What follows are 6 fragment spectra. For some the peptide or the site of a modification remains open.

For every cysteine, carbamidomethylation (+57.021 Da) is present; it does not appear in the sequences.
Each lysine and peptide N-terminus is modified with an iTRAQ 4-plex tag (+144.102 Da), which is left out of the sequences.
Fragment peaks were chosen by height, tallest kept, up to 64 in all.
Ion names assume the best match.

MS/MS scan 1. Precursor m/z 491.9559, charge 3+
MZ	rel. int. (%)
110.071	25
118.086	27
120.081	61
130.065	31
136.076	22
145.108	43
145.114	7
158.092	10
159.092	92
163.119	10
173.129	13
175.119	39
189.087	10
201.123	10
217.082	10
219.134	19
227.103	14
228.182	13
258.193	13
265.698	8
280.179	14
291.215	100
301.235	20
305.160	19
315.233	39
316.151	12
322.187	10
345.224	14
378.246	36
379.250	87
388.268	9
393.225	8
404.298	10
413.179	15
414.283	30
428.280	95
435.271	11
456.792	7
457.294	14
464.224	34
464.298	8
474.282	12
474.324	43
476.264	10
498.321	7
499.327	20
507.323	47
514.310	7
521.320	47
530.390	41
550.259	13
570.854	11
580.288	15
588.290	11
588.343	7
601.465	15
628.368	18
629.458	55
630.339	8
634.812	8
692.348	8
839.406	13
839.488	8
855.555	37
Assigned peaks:
| m/z | ion |
|---|---|
| 428.280 | b5++ |
| 159.092 | imm. W |
| 629.458 | b3 |
| 521.320 | b6++ |
| 145.108 | cleaved tag |
| 530.390 | b2 |
| 315.233 | b3++ |
| 855.555 | b5 |
| 118.086 | y1 |
| 219.134 | y2 |
| 628.368 | b8++ |
| 601.465 | a3 |
| 413.179 | PEW internal |
| 258.193 | b1 |
| 316.151 | y3-H2O |
| 570.854 | b7++ |
| 201.123 | y2-H2O |
| 265.698 | b2++ |
Best candidate: LKVPEWVDTV
ID confidence: 0.99
Elemental formula: C64[13C]6H112N14[15N]2O18
Share of listed intensity explained: 39%
Bond coverage: 8 of 9
Source protein: Small ribosomal subunit protein eS19 (Rps19, Q9CZX8)
Residues: 28-37
Peptide ends: one end was not made by the enzyme
Residues the ladder does not order: P4-E5

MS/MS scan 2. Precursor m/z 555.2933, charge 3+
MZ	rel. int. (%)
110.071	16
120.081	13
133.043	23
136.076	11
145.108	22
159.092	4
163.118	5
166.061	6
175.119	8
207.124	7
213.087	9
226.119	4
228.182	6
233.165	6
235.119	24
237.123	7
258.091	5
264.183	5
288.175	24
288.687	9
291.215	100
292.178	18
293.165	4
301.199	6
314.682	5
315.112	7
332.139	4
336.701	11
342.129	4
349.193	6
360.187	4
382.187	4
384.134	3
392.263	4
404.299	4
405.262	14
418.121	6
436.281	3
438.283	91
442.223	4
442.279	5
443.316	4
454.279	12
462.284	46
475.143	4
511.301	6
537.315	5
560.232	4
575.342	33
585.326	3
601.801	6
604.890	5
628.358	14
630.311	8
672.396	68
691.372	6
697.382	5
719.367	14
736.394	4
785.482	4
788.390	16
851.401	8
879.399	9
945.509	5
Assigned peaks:
| m/z | ion |
|---|---|
| 291.215 | y1 |
| 438.283 | y2 |
| 672.396 | y4 |
| 462.284 | b3 |
| 575.342 | y3 |
| 288.175 | y3++ |
| 235.119 | PH internal |
| 133.043 | imm. C(cam) |
| 145.108 | cleaved tag |
| 292.178 | b1 |
| 110.071 | imm. H |
| 719.367 | b5 |
| 405.262 | b2 |
| 120.081 | imm. F |
| 336.701 | y4++ |
| 879.399 | b6 |
| 630.311 | y9++ |
| 851.401 | a6 |
| 207.124 | PH-CO internal |
| 315.112 | GPC internal |
| 418.121 | PCC internal |
| 691.372 | a5 |
| 601.801 | y8++ |
| 264.183 | a1 |
| 945.509 | y6 |
| 258.091 | PC internal |
| 475.143 | GPCC internal |
| 785.482 | y5 |
| 382.187 | PHF internal |
Best candidate: FIGPCCLPHFK
ID confidence: 0.99
Elemental formula: C72[13C]6H118N18[15N]2O16S2
Share of listed intensity explained: 74%
Bond coverage: 9 of 10
Source protein: Acrosin (Acr, P23578)
Residues: 158-168
Peptide ends: one end was not made by the enzyme
Residues the ladder does not order: P4-C5

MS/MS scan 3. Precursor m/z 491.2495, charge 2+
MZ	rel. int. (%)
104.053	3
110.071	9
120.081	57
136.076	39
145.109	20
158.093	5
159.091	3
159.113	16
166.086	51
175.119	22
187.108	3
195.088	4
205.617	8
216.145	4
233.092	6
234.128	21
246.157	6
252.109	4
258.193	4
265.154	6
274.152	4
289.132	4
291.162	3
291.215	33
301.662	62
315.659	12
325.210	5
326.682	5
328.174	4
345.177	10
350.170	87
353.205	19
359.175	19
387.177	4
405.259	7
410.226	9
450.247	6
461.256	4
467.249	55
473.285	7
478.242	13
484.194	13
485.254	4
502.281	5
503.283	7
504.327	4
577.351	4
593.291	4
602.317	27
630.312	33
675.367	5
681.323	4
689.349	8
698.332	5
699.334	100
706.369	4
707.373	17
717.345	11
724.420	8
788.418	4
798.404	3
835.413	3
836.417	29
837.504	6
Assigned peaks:
| m/z | ion |
|---|---|
| 699.334 | b6-H2O |
| 350.170 | b6-H2O++ |
| 120.081 | imm. F |
| 467.249 | b4 |
| 166.086 | y1 |
| 136.076 | imm. Y |
| 630.312 | b5 |
| 602.317 | a5 |
| 234.128 | b4++ |
| 145.109 | cleaved tag |
| 359.175 | b6++ |
| 353.205 | b2 |
| 159.113 | SV-CO internal |
| 315.659 | b5++ |
| 717.345 | b6 |
| 410.226 | b3 |
| 110.071 | imm. H |
| 689.349 | a6 |
| 265.154 | y2 |
| 325.210 | a2 |
| 195.088 | HG internal |
| 216.145 | b1 |
| 252.109 | HGG internal |
| 798.404 | b7-H2O |
| 187.108 | SV internal |
Best candidate: AHGGYSVF
ID confidence: 0.99
Elemental formula: C43[13C]3H64N11[15N]O12
Share of listed intensity explained: 64%
Bond coverage: 7 of 7
Source protein: ATP synthase F(1) complex catalytic subunit beta, mitochondrial (Atp5f1b, P56480)
Residues: 226-233
Peptide ends: one end was not made by the enzyme
Residues the ladder does not order: none

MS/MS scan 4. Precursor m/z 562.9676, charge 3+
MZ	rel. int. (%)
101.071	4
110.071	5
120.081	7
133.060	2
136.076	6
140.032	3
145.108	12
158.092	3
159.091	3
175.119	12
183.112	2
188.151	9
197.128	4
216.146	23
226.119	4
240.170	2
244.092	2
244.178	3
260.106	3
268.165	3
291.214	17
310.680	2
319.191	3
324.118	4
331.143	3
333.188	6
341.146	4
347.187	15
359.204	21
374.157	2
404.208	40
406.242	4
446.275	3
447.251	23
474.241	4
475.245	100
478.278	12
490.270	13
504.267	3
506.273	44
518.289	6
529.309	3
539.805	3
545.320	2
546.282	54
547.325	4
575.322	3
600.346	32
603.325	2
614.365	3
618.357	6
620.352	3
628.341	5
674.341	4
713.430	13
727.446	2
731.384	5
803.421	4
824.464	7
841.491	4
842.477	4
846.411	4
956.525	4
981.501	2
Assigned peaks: no ion series assigned
Best candidate: not identified

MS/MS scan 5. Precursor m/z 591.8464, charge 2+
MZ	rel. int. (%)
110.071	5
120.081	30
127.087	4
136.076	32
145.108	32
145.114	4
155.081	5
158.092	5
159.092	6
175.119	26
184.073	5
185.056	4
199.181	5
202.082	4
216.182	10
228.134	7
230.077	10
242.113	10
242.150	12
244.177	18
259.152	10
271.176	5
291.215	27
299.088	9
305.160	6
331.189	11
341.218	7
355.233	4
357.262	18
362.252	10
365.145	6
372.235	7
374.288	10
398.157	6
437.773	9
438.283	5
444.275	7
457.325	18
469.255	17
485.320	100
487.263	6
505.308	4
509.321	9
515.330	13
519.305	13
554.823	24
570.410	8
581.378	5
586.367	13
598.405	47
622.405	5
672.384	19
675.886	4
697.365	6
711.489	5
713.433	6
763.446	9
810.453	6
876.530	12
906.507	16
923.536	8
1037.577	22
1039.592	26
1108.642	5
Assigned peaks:
| m/z | ion |
|---|---|
| 485.320 | b3 |
| 598.405 | b4 |
| 145.108 | cleaved tag |
| 120.081 | imm. F |
| 175.119 | y1 |
| 457.325 | a3 |
| 469.255 | y3 |
| 906.507 | y7-NH3 |
| 259.152 | b1 |
| 570.410 | a4 |
| 923.536 | y7 |
| 372.235 | b2 |
| 697.365 | y5 |
| 810.453 | y6 |
| 305.160 | y2-NH3 |
| 713.433 | b5 |
| 581.378 | b4-NH3 |
| 158.092 | y1-NH3 |
Best candidate: NLLIDFFR as its M+1 isotope
ID confidence: 0.99
Elemental formula: C54[13C]3H88N13[15N]O13
Share of listed intensity explained: 43%
Bond coverage: 6 of 7
Source protein: Ribosome production factor 2 homolog (Rpf2, Q9JJ80)
Residues: 161-168
Residues the ladder does not order: none

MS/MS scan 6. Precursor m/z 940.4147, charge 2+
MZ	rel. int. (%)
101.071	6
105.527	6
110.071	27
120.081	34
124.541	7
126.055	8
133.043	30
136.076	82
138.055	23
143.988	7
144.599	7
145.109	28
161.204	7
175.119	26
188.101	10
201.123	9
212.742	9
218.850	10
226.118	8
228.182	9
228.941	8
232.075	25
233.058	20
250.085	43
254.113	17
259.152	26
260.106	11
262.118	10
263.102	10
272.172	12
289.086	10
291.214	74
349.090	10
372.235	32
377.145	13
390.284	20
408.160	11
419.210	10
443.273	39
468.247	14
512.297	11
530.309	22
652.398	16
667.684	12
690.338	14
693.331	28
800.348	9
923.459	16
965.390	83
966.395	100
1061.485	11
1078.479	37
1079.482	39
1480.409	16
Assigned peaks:
| m/z | ion |
|---|---|
| 966.395 | b7 iso1 |
| 965.390 | b7 |
| 136.076 | imm. Y |
| 250.085 | y2 |
| 1079.482 | b8 iso1 |
| 443.273 | b3 |
| 1078.479 | b8 |
| 372.235 | b2 |
| 133.043 | imm. C(cam) |
| 145.109 | cleaved tag |
| 259.152 | b1 |
| 232.075 | y2-H2O |
| 530.309 | b4 |
| 690.338 | b5 |
| 512.297 | b4-H2O |
Best candidate: NLASCCDLYTSTVCA as its M+1 isotope
ID confidence: 0.99
Elemental formula: C73[13C]3H123N20[15N]O28S3
Share of listed intensity explained: 52%
Bond coverage: 8 of 14
Residues the ladder does not order: C6-D7, Y9-V13, C14-A15

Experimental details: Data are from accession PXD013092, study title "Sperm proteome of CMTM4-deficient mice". Sample source (organism): Mus musculus. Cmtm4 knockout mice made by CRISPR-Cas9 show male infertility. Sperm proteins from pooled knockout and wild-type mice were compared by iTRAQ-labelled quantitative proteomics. Cleaved with trypsin. Instrument | Q Exactive.